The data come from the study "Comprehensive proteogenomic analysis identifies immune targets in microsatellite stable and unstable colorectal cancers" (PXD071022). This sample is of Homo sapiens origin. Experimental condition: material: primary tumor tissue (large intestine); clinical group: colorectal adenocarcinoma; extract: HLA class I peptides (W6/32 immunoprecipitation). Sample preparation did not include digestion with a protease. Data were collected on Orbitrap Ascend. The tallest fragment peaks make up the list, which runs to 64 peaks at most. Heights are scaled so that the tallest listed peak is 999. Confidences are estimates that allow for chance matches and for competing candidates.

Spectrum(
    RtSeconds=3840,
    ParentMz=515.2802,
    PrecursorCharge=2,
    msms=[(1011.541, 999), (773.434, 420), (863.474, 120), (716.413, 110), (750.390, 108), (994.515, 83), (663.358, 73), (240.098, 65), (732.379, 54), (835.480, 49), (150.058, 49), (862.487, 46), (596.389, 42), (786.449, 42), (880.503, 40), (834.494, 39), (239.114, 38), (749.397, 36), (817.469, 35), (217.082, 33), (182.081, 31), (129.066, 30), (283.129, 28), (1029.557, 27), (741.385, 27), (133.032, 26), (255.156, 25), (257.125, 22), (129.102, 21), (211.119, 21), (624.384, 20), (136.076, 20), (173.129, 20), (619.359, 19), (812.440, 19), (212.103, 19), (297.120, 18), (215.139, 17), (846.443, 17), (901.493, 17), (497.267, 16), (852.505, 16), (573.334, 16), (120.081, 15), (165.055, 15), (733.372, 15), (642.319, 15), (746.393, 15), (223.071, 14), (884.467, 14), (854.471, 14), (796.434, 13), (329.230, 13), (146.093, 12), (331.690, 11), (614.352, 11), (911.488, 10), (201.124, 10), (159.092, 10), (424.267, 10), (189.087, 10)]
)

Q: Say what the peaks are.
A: y1 +M at 150.058, y5 at 619.359, y6 +P at 716.413, y7 +G at 773.434, y8 +Q at 901.493, b2 +QQ at 257.125, b8 at 880.503, y8-NH3 at 884.467, b2-H2O at 239.114, b2-NH3 at 240.098, b3-NH3 at 297.120, b6-NH3 at 663.358, b6-H2O^2 at 331.690, b7-NH3 at 750.390, b8-H2O at 862.487, b8-NH3 at 863.474, a8 at 852.505, precursor at 1029.557, int GPLR at 424.267

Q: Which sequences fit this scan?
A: QQGPLRSIM (confident, 99%)